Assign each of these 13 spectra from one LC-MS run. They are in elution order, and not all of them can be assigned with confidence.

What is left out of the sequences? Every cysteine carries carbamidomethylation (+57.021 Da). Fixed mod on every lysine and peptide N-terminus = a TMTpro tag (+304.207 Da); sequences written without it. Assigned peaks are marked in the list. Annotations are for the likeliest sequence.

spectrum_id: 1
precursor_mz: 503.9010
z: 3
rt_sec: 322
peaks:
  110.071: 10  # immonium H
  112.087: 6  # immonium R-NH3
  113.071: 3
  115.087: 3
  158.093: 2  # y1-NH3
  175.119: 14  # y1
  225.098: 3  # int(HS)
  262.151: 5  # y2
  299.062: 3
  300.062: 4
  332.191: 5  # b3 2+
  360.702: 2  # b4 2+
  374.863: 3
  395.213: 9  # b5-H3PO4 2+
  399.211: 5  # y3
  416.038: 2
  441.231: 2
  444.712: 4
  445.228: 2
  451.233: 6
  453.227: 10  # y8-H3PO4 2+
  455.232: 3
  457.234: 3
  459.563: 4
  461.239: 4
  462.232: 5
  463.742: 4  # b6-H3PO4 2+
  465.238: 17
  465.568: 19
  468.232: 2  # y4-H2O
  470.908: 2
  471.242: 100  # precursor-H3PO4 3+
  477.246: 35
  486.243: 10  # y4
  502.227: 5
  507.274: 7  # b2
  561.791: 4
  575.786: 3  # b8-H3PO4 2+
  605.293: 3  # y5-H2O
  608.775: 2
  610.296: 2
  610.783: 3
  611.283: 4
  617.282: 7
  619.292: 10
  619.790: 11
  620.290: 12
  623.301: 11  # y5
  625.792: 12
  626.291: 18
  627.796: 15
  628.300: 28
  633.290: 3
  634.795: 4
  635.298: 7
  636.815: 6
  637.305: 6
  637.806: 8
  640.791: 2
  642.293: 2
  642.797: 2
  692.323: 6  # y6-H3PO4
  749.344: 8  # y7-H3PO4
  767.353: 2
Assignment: SDRGS(ph)HSHSR, 99%
Calculated monoisotopic mass: 1508.6806 Da | Precursor error: +0.4 ppm | Bond coverage: 8 of 9

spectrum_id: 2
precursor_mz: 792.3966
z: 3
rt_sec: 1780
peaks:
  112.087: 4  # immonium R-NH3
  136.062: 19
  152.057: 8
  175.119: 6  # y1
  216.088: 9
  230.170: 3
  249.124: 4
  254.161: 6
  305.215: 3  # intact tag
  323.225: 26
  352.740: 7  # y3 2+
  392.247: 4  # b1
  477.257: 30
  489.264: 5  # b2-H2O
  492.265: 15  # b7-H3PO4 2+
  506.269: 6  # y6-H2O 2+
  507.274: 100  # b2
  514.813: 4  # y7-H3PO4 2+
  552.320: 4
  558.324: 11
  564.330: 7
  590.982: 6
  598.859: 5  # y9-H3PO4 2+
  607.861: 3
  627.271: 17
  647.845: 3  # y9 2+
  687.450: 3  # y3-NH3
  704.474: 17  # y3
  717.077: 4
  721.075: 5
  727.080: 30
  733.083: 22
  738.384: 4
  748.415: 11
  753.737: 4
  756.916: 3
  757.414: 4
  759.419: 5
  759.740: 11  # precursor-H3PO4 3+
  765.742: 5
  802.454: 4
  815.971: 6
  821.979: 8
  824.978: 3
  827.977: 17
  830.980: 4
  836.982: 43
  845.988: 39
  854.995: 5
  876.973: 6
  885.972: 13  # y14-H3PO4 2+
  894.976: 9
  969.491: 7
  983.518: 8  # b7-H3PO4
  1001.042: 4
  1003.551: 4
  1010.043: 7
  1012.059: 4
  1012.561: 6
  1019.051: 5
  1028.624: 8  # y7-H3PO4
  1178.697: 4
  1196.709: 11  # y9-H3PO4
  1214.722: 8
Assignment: SDPRGPS(ph)PAPASS(ph)PKR, 80% or SDPRGPS(ph)PAPAS(ph)SPKR, 10%

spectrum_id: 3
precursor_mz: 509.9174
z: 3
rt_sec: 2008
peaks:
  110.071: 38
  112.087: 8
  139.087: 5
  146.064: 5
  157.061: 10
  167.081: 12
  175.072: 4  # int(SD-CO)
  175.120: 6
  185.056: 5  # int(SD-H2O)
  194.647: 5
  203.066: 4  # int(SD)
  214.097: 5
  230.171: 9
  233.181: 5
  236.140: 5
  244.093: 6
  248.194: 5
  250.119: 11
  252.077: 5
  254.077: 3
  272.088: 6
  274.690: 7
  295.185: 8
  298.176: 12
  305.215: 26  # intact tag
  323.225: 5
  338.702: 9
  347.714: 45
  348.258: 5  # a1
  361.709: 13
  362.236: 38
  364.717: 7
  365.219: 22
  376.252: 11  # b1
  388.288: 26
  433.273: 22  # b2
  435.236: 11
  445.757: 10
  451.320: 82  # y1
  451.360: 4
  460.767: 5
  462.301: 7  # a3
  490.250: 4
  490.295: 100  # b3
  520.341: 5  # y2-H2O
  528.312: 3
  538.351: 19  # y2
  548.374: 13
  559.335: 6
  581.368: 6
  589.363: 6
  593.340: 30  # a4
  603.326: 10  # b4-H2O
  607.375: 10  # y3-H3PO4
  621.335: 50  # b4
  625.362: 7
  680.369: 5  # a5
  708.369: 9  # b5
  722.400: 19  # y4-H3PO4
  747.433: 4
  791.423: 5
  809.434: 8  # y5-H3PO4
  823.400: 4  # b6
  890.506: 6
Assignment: AGGMSDS(ph)SK, 98%
Calculated monoisotopic mass: 1526.7297 Da | Precursor error: +0.4 ppm | Bond coverage: 8 of 8

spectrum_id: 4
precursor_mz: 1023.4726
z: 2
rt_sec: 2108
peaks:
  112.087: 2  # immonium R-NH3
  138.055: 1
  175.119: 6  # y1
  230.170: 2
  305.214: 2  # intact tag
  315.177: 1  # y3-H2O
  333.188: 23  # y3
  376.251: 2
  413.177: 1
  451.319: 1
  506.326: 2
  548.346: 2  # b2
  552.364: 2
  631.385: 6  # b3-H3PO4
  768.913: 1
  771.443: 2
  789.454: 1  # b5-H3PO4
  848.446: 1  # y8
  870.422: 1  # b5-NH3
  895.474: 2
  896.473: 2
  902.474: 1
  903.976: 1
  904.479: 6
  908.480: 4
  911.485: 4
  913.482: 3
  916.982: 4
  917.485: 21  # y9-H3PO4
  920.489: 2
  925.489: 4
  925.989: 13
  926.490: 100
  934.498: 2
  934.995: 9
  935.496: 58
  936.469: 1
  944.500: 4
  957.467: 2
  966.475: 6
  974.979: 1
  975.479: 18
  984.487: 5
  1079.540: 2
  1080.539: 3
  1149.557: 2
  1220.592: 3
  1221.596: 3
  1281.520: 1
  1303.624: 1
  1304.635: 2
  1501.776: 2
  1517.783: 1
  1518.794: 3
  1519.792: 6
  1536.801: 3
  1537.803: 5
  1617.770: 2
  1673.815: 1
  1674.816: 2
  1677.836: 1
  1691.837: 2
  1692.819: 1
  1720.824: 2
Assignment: SRT(ph)ASGSS(ph)VTSLDGTR, 20% or SRT(ph)ASGS(ph)SVTSLDGTR, 15% or SRTAS(ph)GSS(ph)VTSLDGTR, 10% or S(ph)RTASGSS(ph)VTSLDGTR, 5%

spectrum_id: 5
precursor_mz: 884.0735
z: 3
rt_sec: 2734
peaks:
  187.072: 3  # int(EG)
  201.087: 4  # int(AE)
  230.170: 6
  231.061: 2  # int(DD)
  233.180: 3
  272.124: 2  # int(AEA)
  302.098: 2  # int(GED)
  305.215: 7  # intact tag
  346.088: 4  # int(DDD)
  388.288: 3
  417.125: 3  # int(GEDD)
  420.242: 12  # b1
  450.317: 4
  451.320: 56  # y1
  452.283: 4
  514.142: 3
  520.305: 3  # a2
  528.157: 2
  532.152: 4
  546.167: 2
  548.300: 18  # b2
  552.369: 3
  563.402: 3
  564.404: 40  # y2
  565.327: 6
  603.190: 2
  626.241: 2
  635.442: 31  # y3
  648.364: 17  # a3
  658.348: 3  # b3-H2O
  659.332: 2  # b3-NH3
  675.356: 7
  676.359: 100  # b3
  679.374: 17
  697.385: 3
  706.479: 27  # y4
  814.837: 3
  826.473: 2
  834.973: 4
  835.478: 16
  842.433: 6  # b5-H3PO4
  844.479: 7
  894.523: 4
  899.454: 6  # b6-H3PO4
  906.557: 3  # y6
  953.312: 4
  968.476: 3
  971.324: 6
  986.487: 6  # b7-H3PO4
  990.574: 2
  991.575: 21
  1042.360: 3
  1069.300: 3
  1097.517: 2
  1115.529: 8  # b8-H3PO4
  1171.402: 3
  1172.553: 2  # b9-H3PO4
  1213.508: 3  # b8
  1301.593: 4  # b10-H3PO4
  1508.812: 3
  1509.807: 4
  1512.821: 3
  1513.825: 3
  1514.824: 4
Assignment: DQQPS(ph)GSEGEDDDAEAALK, 85% or DQQPSGS(ph)EGEDDDAEAALK, 15%
Calculated monoisotopic mass: 2649.1940 Da | Precursor error: +1.8 ppm | Bond coverage: 9 of 18

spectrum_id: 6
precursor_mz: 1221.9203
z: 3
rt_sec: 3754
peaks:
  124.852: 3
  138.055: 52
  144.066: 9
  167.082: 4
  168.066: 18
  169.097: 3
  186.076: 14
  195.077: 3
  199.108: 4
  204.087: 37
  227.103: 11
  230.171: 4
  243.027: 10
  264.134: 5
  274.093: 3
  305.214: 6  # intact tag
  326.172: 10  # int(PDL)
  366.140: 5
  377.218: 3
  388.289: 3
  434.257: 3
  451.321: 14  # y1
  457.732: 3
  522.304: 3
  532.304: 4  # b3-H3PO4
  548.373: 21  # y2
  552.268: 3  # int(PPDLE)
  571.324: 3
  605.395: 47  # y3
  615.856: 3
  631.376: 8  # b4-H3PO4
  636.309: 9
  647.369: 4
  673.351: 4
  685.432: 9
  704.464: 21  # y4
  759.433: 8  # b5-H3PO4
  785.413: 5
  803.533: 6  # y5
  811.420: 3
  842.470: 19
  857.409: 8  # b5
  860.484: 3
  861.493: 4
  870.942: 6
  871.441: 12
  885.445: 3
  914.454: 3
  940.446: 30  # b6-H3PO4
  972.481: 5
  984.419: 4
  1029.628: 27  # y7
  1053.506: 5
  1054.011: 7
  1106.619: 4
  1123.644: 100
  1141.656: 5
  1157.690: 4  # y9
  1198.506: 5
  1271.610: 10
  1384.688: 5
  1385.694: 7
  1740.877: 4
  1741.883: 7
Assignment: TGS(ph)VQT(ph)PPDLESSEEVDAAEGAPEVVGPK, 30% or TGS(ph)VQTPPDLES(ph)SEEVDAAEGAPEVVGPK, 25% or TGS(ph)VQTPPDLESS(ph)EEVDAAEGAPEVVGPK, 25%

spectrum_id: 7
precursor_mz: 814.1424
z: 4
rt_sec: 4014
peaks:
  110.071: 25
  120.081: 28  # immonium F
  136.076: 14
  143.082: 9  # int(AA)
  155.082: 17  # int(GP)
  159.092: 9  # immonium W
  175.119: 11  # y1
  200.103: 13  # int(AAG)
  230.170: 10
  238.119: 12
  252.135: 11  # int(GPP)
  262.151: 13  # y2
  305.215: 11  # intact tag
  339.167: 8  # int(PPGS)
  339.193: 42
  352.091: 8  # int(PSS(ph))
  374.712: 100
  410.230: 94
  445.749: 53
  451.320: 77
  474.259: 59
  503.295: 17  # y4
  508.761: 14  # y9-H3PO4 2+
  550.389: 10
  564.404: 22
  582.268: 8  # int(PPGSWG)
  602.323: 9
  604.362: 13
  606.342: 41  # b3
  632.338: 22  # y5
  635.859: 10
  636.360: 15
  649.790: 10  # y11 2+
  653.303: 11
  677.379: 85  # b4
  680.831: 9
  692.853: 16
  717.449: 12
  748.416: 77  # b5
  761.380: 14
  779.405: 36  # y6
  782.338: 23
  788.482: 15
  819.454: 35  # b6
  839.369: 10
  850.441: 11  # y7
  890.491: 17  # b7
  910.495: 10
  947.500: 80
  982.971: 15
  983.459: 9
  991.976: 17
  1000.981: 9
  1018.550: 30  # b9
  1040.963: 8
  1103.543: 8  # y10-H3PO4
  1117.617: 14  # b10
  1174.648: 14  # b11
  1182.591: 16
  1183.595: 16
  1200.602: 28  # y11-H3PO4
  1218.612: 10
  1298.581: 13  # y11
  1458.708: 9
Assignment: ETAAAAAGAVGPPGSWGAEPSS(ph)PAFEQLSR, 95%
Calculated monoisotopic mass: 3252.5413 Da | Precursor error: -0.3 ppm | Bond coverage: 15 of 29

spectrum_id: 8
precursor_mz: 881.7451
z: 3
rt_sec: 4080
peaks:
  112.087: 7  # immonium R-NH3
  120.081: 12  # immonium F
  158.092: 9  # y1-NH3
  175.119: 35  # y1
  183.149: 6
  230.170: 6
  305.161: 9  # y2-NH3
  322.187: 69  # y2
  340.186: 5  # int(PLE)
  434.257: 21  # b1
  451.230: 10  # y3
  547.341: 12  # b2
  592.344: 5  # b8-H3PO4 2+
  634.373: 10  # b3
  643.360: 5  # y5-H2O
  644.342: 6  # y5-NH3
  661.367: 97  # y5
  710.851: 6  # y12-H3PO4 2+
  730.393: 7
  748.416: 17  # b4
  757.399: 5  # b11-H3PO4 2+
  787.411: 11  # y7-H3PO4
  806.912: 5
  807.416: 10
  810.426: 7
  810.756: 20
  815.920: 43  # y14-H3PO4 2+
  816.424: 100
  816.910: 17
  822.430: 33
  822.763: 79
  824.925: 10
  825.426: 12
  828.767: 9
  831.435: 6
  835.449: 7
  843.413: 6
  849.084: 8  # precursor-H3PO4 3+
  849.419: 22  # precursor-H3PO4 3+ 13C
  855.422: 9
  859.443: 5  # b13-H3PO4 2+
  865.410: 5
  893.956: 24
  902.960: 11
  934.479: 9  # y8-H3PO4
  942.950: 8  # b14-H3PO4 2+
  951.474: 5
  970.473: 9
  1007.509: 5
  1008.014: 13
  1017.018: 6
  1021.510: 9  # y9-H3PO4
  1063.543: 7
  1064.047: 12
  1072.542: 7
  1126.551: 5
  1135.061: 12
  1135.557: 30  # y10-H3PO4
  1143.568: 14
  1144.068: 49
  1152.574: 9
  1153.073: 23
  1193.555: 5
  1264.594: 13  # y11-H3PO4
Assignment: ELSNS(ph)PLRENSFGS(ph)PLEFR, 99%
Calculated monoisotopic mass: 2642.2104 Da | Precursor error: +1.2 ppm | Bond coverage: 8 of 18

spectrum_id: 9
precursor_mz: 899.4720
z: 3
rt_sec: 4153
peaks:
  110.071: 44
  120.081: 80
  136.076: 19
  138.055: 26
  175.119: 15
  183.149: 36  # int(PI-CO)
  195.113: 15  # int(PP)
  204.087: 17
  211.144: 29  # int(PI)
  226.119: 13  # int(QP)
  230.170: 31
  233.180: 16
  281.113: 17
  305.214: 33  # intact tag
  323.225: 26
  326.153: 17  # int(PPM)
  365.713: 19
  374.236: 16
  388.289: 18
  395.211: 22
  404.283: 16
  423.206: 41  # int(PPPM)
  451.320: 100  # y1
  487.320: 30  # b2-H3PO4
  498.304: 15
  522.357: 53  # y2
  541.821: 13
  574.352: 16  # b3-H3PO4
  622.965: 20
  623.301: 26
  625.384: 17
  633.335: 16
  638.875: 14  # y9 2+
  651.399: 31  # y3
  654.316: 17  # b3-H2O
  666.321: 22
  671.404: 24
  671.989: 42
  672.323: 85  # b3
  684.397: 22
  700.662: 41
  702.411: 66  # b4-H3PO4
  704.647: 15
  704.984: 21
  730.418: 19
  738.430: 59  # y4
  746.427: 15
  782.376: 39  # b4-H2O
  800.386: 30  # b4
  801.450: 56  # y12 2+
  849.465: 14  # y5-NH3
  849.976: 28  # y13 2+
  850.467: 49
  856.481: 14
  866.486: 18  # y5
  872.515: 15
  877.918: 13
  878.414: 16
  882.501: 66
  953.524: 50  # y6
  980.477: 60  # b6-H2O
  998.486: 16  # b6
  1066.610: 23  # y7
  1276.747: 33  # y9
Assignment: S(ph)LSQPTPPPMPILSQSEAK, 90%
Calculated monoisotopic mass: 2695.4153 Da | Precursor error: -7.8 ppm | Bond coverage: 12 of 18

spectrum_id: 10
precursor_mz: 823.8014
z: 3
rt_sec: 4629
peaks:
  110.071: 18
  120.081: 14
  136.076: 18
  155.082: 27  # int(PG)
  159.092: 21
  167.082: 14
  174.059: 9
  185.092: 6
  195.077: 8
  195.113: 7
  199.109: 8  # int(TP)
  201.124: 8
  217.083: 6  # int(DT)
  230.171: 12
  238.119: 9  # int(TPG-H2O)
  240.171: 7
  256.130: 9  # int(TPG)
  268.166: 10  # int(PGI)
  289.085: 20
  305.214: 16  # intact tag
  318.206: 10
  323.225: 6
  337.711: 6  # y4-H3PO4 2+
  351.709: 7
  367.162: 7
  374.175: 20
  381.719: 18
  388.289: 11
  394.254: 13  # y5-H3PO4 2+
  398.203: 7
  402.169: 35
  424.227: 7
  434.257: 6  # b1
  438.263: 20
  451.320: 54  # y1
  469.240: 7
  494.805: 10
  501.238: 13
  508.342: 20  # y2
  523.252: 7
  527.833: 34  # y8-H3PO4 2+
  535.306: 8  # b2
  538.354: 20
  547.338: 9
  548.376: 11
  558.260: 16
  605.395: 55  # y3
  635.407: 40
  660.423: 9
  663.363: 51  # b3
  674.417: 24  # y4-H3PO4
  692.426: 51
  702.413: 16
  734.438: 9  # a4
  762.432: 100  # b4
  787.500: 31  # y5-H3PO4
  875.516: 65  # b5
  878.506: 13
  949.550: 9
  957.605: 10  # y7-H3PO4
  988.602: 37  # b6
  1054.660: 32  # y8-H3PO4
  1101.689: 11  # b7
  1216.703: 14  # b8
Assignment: ETQVILLDTPGIIS(ph)PGK, 99%
Calculated monoisotopic mass: 2468.3788 Da | Precursor error: +1.4 ppm | Bond coverage: 11 of 16

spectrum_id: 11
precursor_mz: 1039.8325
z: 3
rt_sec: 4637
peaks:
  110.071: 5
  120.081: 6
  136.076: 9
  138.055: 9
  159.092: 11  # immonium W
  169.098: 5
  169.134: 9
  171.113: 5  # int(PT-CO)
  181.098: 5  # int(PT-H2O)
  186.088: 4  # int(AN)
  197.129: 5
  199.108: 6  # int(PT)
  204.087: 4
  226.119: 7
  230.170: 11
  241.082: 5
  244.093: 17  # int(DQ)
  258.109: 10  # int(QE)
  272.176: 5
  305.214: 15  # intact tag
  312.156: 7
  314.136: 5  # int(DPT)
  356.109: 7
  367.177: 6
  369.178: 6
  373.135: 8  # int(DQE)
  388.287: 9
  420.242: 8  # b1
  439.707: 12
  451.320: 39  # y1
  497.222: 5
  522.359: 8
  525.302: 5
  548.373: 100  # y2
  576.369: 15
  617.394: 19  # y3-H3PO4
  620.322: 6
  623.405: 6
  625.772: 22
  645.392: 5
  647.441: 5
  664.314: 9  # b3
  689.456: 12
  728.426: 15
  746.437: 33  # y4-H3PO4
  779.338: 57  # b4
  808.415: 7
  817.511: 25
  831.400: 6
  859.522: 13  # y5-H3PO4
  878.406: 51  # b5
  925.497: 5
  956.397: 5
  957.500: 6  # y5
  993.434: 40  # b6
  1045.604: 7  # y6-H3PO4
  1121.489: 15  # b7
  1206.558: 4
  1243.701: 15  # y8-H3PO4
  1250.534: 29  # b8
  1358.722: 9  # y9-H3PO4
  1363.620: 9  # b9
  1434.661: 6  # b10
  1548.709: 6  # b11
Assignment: DEDDVDQELANIDPTWIES(ph)PK, 99%
Calculated monoisotopic mass: 3116.4724 Da | Precursor error: +1.0 ppm | Bond coverage: 13 of 20

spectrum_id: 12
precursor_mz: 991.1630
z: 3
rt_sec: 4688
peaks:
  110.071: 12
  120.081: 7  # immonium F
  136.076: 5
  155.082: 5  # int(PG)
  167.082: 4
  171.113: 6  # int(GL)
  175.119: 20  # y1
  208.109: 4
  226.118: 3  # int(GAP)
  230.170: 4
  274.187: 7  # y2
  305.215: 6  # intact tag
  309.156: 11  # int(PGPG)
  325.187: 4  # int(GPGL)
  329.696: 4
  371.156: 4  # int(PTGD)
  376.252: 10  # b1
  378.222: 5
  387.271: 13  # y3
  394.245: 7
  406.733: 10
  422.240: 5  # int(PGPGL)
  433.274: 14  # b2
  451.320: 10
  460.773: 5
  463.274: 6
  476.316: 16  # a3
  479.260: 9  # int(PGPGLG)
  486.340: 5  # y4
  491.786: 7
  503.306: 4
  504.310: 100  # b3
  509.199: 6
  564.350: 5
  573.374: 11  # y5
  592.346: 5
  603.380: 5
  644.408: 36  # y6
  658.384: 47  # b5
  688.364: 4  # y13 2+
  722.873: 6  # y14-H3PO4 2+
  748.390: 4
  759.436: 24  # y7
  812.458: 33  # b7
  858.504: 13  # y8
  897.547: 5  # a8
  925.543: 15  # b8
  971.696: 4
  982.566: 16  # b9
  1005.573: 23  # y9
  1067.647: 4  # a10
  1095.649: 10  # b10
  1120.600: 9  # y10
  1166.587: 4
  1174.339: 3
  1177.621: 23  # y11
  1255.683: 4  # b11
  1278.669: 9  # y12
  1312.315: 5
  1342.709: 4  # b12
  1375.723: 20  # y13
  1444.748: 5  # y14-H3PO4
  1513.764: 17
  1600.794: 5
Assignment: AGAPGPGLGLCSSS(ph)PTGDFVDASVLVR, 85%
Calculated monoisotopic mass: 2970.4483 Da | Precursor error: +6.4 ppm | Bond coverage: 23 of 26

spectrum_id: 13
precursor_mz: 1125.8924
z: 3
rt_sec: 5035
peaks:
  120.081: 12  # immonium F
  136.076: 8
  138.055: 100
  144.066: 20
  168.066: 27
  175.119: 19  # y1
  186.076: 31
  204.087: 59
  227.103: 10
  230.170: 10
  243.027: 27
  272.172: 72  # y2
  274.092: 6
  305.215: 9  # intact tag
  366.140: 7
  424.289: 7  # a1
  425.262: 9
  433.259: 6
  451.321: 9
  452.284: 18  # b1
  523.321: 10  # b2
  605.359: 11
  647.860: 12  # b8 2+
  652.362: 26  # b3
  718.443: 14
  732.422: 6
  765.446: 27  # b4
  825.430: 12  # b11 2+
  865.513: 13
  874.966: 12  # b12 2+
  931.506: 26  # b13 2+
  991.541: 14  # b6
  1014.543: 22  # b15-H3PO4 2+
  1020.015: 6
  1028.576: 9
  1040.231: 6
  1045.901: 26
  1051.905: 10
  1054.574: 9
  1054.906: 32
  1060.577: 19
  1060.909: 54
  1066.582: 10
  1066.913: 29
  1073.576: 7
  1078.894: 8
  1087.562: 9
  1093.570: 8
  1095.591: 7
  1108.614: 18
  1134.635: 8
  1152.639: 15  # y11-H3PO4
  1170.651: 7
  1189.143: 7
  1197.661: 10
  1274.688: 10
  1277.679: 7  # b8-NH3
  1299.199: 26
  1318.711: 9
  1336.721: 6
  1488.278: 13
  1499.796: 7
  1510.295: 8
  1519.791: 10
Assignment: FAELPEFRPEEVLPS(ph)PTLQSLATS(ph)PR, 60% or FAELPEFRPEEVLPS(ph)PTLQS(ph)LATSPR, 20% or FAELPEFRPEEVLPS(ph)PT(ph)LQSLATSPR, 5%

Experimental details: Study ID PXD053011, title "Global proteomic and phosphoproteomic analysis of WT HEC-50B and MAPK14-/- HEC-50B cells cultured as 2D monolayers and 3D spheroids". In terms of species, the sample is from Homo sapiens. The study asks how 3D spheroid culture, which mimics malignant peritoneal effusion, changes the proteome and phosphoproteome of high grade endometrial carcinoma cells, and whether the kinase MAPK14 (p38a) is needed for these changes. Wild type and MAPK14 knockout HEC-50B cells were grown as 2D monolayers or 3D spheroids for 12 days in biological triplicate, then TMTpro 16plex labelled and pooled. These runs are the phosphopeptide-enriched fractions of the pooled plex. Proteins were subjected to digestion with trypsin. Setup: Orbitrap Exploris 480, HCD.